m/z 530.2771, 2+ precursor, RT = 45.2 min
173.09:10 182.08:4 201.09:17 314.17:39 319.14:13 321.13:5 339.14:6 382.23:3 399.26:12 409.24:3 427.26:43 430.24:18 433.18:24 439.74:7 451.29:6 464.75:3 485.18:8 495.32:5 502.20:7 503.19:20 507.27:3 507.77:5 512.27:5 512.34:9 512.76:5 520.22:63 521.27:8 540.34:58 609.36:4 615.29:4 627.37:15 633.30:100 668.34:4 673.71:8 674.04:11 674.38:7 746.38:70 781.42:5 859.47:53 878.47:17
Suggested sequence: AEILLSNHY [99%]
Modifications: none | Molecular formula: C48H74N12O15 | Monoisotopic mass: 1058.5397 Da | Matched intensity: 89% | Bond coverage: 7 of 8 | Protein match: Nuclear pore membrane glycoprotein 210 (NUP210, Q8TEM1) | Location: 1696-1704 | Protein's organism: Homo sapiens
Fragment ions:
m/z 173.09: a2
m/z 182.08: y1
m/z 201.09: b2
m/z 314.17: b3
m/z 319.14: y2
m/z 321.13: internal SNH-H2O
m/z 339.14: internal SNH
m/z 399.26: a4
m/z 409.24: b4-H2O
m/z 427.26: b4
m/z 430.24: y7++
m/z 433.18: y3
m/z 439.74: b8++
m/z 502.20: y4-H2O
m/z 503.19: y4-NH3
m/z 512.34: a5
m/z 520.22: y4
m/z 521.27: p-H2O++
m/z 540.34: b5
m/z 609.36: b6-H2O
m/z 615.29: y5-H2O
m/z 627.37: b6
m/z 633.30: y5
m/z 746.38: y6
m/z 859.47: y7
m/z 878.47: b8

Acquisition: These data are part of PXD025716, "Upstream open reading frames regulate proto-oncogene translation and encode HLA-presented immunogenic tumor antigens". The sample is from Homo sapiens. Sample conditions: material: CD34-enriched hematopoietic progenitor cells from mobilized blood; clinical group: benign (no hematological malignancy); extract: HLA class I peptides (W6/32 immunoaffinity); method: nano-LC-MS/MS, Orbitrap Fusion Lumos, CID, positive. A protease was not used on the sample before the peptides were measured. These are CID spectra.